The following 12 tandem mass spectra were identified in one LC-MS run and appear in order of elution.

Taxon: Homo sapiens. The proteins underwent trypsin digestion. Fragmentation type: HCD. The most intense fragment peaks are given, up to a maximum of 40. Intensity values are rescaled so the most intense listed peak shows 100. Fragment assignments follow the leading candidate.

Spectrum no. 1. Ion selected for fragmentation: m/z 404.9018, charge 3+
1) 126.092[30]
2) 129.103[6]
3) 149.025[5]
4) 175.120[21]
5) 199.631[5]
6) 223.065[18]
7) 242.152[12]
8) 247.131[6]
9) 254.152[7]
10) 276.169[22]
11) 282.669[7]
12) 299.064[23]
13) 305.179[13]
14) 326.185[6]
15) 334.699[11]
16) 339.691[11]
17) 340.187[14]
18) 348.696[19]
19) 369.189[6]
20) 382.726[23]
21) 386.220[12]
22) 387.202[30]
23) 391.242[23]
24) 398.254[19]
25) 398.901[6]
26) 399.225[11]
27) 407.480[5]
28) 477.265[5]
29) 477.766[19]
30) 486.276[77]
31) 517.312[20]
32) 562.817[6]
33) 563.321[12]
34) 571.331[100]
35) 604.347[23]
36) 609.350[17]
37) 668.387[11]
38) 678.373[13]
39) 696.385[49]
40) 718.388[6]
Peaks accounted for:
175.120  y_1
276.169  y_2
517.312  y_4
604.347  y_5
718.388  y_6
486.276  y_8^2
242.152  b_2
398.254  b_3
199.631  b_3^2
609.350  b_5
305.179  b_5^2
696.385  b_6
348.696  b_6^2
386.220  y_3-18
387.202  y_3-17
477.265  y_8-18^2
477.766  y_8-17^2
678.373  b_6-18
339.691  b_6-18^2
668.387  a_6
398.901  parent-18^3
399.225  parent-17^3
Call: [Acetyl]-AKRPNSIQTR
Assignment confidence: 0.99
Competing matches: -
Precursor mass error: +8.3 ppm; Cleavages seen: 7 of 9

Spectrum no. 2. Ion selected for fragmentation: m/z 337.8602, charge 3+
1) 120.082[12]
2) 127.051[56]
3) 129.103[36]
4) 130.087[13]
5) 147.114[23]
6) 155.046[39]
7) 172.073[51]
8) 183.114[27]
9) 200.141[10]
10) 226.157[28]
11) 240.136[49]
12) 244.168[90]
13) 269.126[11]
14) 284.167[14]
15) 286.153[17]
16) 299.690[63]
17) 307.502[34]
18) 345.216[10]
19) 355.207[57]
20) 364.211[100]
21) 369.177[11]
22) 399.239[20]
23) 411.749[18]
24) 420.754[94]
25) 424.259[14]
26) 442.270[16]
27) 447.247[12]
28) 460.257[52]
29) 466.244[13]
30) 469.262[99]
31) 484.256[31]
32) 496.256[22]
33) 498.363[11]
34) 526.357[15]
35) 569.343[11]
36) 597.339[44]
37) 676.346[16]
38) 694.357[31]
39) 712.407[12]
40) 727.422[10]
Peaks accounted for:
147.114  y_1
244.168  y_2
345.216  y_3
442.270  y_4
299.690  y_5^2
727.422  y_6
364.211  y_6^2
420.754  y_7^2
172.073  b_2
129.103  y_1-18
130.087  y_1-17
226.157  y_2-18
424.259  y_4-18
355.207  y_6-18^2
411.749  y_7-18^2
469.262  y_8-17^2
155.046  b_2-17
286.153  internal ER
399.239  internal LER
484.256  internal ERPT
Call: GNLERPTPK
Assignment confidence: 0.99
Competing matches: -
Precursor mass error: +7.8 ppm; Cleavages seen: 7 of 8

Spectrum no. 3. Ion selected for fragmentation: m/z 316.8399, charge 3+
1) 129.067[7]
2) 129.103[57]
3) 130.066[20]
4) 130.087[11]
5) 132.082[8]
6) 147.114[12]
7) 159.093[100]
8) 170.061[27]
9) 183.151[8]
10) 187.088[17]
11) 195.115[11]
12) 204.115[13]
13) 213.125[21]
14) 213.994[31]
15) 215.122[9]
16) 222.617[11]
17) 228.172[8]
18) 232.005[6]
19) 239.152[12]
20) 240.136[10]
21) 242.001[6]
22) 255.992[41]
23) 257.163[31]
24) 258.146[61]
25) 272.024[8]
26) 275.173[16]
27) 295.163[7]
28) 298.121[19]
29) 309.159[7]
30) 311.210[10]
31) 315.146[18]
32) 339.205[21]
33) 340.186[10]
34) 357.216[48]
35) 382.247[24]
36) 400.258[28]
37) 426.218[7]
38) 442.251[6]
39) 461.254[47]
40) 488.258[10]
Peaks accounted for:
147.114  y_1
275.173  y_2
461.254  y_3
228.172  b_2
357.216  b_3
488.258  b_4
129.103  y_1-18
130.087  y_1-17
257.163  y_2-18
258.146  y_2-17
222.617  y_3-17^2
339.205  b_3-18
340.186  b_3-17
315.146  internal WQ
159.093  Imm-W
Call: KVEMWQK
Assignment confidence: 0.99
Competing matches: -
Precursor mass error: +8.4 ppm; Cleavages seen: 5 of 6

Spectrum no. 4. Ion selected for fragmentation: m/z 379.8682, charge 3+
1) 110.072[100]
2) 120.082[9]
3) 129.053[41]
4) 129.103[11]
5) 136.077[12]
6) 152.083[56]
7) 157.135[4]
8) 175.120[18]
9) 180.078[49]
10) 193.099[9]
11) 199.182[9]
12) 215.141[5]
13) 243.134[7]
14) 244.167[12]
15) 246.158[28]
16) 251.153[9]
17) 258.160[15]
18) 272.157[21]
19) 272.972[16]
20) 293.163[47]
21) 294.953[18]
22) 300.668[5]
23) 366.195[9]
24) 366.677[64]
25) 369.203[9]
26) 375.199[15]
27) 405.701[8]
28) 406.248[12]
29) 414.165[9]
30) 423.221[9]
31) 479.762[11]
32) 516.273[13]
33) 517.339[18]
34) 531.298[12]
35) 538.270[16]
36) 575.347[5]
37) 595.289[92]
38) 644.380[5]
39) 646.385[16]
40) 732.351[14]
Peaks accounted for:
175.120  y_1
246.158  y_2
375.199  y_3
538.270  y_4
595.289  y_5
732.351  y_6
366.677  y_6^2
423.221  y_7^2
479.762  y_8^2
180.078  b_1
293.163  b_2
406.248  b_3
272.157  b_4^2
300.668  b_5^2
152.083  a_1
251.153  internal LH
110.072  Imm-H
136.077  Imm-Y
Call: [Acetyl]-HLLHGYEAR
Assignment confidence: 0.99
Competing matches: -
Precursor mass error: +8.8 ppm; Cleavages seen: 8 of 8

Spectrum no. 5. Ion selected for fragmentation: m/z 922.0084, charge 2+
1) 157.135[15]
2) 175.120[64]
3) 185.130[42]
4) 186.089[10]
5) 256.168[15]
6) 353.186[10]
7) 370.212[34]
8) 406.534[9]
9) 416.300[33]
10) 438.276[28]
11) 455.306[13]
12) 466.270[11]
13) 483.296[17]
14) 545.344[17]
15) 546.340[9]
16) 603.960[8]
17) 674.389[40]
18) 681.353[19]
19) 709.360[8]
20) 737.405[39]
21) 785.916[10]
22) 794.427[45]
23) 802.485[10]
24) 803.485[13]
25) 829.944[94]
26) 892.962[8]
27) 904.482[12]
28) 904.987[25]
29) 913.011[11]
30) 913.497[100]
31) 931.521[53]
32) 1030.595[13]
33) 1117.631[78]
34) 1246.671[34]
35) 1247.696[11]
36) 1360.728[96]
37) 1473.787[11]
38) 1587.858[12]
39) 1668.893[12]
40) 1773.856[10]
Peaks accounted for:
175.120  y_1
416.300  y_3
545.344  y_4
674.389  y_5
802.485  y_6
931.521  y_7
1030.595  y_8
1117.631  y_9
1246.671  y_10
1360.728  y_11
1473.787  y_12
737.405  y_12^2
1587.858  y_13
794.427  y_13^2
829.944  y_14^2
185.130  b_2
256.168  b_3
370.212  b_4
483.296  b_5
1668.893  b_15
785.916  y_13-17^2
353.186  b_4-17
466.270  b_5-17
709.360  b_7-17
157.135  a_2
913.011  parent-18^2
913.497  parent-17^2
186.089  internal AN
Call: ALANLNESVEKEELKR
Assignment confidence: 0.99
Competing matches: -
Precursor mass error: +9.5 ppm; Cleavages seen: 13 of 15

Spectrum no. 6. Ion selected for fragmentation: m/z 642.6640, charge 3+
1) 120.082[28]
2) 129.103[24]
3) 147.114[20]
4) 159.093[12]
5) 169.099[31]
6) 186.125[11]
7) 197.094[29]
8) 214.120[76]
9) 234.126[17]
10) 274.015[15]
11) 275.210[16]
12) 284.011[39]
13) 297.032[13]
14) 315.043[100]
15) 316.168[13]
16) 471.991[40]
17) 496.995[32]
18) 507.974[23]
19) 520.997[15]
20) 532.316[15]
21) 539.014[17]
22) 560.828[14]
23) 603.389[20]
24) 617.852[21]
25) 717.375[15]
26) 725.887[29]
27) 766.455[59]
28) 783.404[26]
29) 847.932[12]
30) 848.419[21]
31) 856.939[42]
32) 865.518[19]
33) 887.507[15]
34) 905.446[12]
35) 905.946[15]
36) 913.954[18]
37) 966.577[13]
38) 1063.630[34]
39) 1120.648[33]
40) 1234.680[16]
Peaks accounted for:
147.114  y_1
275.210  y_2
603.389  y_5
766.455  y_6
865.518  y_7
966.577  y_8
1063.630  y_9
532.316  y_9^2
1120.648  y_10
560.828  y_10^2
1234.680  y_11
617.852  y_11^2
725.887  y_13^2
783.404  y_14^2
856.939  y_15^2
913.954  y_16^2
214.120  b_2
129.103  y_1-18
717.375  y_13-17^2
847.932  y_15-18^2
848.419  y_15-17^2
905.446  y_16-17^2
197.094  b_2-17
186.125  a_2
120.082  Imm-F
905.946  y_16-17^2 M+1
Call: VNFDSENGPTVYNTLKK
Assignment confidence: 0.99
Competing matches: -
Precursor mass error: +8.9 ppm; Cleavages seen: 13 of 16

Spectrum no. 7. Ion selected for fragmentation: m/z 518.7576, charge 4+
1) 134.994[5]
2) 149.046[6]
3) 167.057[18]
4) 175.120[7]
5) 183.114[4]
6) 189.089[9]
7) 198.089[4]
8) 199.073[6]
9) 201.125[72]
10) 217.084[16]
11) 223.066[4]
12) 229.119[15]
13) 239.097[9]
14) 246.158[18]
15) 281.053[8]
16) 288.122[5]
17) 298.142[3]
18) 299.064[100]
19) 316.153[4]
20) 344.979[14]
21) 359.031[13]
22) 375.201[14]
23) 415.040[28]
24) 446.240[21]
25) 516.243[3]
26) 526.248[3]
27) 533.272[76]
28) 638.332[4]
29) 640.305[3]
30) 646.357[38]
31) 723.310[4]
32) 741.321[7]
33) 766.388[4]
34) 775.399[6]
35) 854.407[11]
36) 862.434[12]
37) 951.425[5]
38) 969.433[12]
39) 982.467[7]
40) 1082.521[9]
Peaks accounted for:
175.120  y_1
246.158  y_2
375.201  y_3
446.240  y_4
533.272  y_5
646.357  y_6
775.399  y_7
862.434  y_8
229.119  b_2
316.153  b_3
969.433  b_10
1082.521  b_11
516.243  y_5-17
298.142  b_3-18
951.425  b_10-18
640.305  b_13-18^2
201.125  a_2
189.089  internal SE-28
199.073  internal SE-18
217.084  internal SE
288.122  internal SEA
Call: DLSEAASHSALQSELSAEAR
Assignment confidence: 0.99
Competing matches: -
Precursor mass error: +9.4 ppm; Cleavages seen: 12 of 19

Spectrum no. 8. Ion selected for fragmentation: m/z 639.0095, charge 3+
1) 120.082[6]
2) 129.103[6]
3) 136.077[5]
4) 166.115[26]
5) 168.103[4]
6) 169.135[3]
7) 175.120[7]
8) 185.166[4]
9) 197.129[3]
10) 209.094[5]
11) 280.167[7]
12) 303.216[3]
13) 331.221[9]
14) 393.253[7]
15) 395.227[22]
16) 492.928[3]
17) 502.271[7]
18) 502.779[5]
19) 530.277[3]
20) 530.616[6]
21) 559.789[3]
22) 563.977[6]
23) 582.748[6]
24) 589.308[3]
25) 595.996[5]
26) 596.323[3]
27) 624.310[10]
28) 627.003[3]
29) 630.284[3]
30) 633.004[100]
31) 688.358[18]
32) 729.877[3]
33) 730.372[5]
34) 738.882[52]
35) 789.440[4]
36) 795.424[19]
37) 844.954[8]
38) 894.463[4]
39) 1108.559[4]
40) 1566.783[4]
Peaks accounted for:
175.120  y_1
331.221  y_2
166.115  y_2^2
789.440  y_6
395.227  y_6^2
502.271  y_8^2
559.789  y_9^2
624.310  y_10^2
688.358  y_11^2
738.882  y_12^2
795.424  y_13^2
530.616  y_13^3
844.954  y_14^2
595.996  y_15^3
729.877  y_12-18^2
730.372  y_12-17^2
209.094  b_2-18
894.463  b_8-18
1108.559  b_10-18
1566.783  b_14-18
633.004  parent-18^3
169.135  internal PV-28
197.129  internal PV
Call: EPVITKEDVDMLVDRR
Assignment confidence: 0.99
Competing matches: -
Precursor mass error: +9.7 ppm; Cleavages seen: 11 of 15

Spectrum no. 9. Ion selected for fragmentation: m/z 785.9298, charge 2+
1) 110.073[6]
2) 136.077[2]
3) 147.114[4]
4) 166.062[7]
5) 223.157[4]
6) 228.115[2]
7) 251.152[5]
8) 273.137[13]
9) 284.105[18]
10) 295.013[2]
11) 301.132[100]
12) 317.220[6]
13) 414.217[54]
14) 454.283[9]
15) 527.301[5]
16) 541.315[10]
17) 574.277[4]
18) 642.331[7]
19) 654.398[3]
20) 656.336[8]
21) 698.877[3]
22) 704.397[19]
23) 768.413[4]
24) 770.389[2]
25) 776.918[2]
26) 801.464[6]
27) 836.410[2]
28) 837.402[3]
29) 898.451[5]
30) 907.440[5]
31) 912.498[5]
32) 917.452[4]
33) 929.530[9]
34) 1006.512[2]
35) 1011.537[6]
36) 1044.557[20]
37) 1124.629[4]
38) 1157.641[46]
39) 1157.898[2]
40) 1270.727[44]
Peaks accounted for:
147.114  y_1
317.220  y_3
454.283  y_4
541.315  y_5
654.398  y_6
801.464  y_7
929.530  y_8
1044.557  y_9
1157.641  y_10
1270.727  y_11
704.397  y_12^2
301.132  b_2
414.217  b_3
527.301  b_4
642.331  b_5
770.389  b_6
917.452  b_7
656.336  b_11^2
912.498  y_8-17
273.137  a_2
776.918  parent-18^2
223.157  internal HI-28
251.152  internal HI
110.073  Imm-H
136.077  Imm-Y
Call: YHIIDQFLSHGIK
Assignment confidence: 0.99
Competing matches: -
Precursor mass error: +9.3 ppm; Cleavages seen: 12 of 12

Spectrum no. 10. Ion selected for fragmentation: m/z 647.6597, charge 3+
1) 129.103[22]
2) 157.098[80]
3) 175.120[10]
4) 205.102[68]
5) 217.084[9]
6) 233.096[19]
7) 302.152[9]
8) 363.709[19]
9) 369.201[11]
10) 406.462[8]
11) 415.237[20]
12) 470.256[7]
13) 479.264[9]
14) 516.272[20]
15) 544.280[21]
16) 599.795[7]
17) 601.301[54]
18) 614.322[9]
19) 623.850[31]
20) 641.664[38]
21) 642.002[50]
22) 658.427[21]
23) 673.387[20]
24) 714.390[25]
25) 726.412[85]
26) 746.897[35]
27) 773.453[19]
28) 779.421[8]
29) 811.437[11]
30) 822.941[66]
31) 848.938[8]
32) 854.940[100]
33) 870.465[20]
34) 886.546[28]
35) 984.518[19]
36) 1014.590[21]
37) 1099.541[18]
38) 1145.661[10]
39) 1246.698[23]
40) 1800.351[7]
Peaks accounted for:
175.120  y_1
658.427  y_5
773.453  y_6
886.546  y_7
1014.590  y_8
1145.661  y_9
1246.698  y_10
623.850  y_10^2
673.387  y_11^2
746.897  y_12^2
811.437  y_13^2
854.940  y_14^2
233.096  b_2
779.421  y_13-64^2
822.941  y_14-64^2
205.102  a_2
641.664  parent-18^3
642.002  parent-18^3 M+1
Call: TMSEM[Oxidation]VTMQLDKELLR
Assignment confidence: 0.99
Competing matches: -
Precursor mass error: +8.0 ppm; Cleavages seen: 11 of 15

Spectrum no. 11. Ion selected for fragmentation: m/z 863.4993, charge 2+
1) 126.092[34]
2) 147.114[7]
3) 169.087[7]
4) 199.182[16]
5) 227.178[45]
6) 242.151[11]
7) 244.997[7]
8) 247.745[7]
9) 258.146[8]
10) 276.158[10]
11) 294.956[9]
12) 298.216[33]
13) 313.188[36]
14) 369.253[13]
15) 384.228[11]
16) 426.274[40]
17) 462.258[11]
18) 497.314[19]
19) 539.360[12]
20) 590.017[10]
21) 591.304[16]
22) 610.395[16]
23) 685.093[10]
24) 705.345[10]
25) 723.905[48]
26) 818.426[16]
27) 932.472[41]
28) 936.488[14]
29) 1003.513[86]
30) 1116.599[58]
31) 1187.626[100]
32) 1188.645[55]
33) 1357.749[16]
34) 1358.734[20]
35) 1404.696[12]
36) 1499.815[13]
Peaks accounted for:
147.114  y_1
276.158  y_2
462.258  y_4
591.304  y_5
705.345  y_6
818.426  y_7
932.472  y_8
1003.513  y_9
1116.599  y_10
1187.626  y_11
1357.749  y_12
1499.815  y_14
227.178  b_2
298.216  b_3
369.253  b_4
539.360  b_5
610.395  b_6
258.146  y_2-18
199.182  a_2
242.151  internal AK[Acetyl]
313.188  internal AAK[Acetyl]
384.228  internal AAK[Acetyl]A
426.274  internal LAAK[Acetyl]
126.092  Imm-K(ac)-17
Call: ILAAK[Acetyl]ALANLNESVEK
Assignment confidence: 0.99
Competing matches: -
Precursor mass error: +9.7 ppm; Cleavages seen: 13 of 15

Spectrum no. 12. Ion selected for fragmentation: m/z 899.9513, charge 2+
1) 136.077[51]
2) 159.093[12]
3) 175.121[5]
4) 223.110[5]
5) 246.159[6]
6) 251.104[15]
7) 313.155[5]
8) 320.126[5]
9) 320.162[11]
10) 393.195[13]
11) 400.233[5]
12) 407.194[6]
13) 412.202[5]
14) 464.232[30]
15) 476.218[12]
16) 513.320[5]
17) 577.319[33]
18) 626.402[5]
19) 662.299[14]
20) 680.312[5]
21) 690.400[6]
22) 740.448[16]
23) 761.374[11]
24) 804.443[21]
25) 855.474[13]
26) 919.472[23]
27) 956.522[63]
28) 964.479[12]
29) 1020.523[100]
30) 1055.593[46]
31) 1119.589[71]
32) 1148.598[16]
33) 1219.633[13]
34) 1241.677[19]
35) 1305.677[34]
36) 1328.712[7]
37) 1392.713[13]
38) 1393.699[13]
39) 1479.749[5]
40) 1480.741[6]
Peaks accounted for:
175.121  y_1
246.159  y_2
393.195  y_3
464.232  y_4
577.319  y_5
690.400  y_6
804.443  y_7
919.472  y_8
1020.523  y_9
1119.589  y_10
1305.677  y_11
1392.713  y_12
1479.749  y_13
320.162  b_3
407.194  b_4
680.312  b_6
400.233  y_4-64
513.320  y_5-64
626.402  y_6-64
740.448  y_7-64
855.474  y_8-64
956.522  y_9-64
1055.593  y_10-64
1241.677  y_11-64
1328.712  y_12-64
476.218  b_5-18
662.299  b_6-18
761.374  b_7-18
223.110  internal YS-28
251.104  internal YS
136.077  Imm-Y
159.093  Imm-W
1480.741  y_13 M+1
Call: GVYSSWVTDNILAM[Oxidation]AR
Assignment confidence: 0.99
Competing matches: -
Precursor mass error: +8.9 ppm; Cleavages seen: 13 of 15